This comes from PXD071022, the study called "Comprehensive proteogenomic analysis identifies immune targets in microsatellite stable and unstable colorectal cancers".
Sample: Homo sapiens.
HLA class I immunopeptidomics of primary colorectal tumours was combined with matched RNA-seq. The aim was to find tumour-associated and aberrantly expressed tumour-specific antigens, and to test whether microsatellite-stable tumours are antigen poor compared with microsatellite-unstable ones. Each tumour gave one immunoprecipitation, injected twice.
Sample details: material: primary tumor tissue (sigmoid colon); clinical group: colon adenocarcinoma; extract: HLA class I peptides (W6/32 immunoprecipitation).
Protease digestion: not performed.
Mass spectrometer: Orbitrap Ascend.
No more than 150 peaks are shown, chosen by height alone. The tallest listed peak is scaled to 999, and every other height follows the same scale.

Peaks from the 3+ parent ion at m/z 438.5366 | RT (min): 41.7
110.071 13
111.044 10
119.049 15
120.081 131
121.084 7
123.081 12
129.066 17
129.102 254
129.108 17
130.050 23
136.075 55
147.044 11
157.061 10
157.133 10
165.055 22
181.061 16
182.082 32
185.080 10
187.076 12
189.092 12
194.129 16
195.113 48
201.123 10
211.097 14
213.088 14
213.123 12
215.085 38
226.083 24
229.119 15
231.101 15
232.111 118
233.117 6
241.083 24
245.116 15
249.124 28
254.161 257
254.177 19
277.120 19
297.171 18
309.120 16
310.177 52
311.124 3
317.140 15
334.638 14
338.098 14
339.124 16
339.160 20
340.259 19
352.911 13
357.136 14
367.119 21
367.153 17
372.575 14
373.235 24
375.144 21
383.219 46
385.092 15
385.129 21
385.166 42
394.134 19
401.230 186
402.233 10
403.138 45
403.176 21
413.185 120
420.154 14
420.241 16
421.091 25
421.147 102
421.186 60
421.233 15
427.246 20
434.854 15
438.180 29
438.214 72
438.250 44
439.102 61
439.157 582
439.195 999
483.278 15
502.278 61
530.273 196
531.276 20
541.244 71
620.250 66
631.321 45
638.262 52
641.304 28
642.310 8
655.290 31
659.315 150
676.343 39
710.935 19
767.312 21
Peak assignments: 182.082 -> y1 +Y | 310.177 -> y2 +K | 413.185 -> y3 +C | 541.244 -> y5 +GA | 655.290 -> y6 +N | 254.161 -> b2 +RP | 401.230 -> b3 +F | 530.273 -> b4 +E | 659.315 -> b5 +E | 638.262 -> y6-NH3 | 383.219 -> b3-H2O | 641.304 -> b5-H2O | 373.235 -> a3 | 502.278 -> a4 | 631.321 -> a5 | 129.066 -> int(GA) | 232.111 -> int(CK) | 249.124 -> int(FE-CO) | 277.120 -> int(FE) | 120.081 -> imm(F) | 136.075 -> imm(Y) | 121.084 -> imm(F) M+1 | 233.117 -> int(CK) M+1 | 402.233 -> b3 M+1 | 531.276 -> b4 M+1 | 642.310 -> b5-H2O M+1
Proposed sequence: RPFEENGACKY
Confidence in the match: 0.99
Bonds covered: 8 of 10 | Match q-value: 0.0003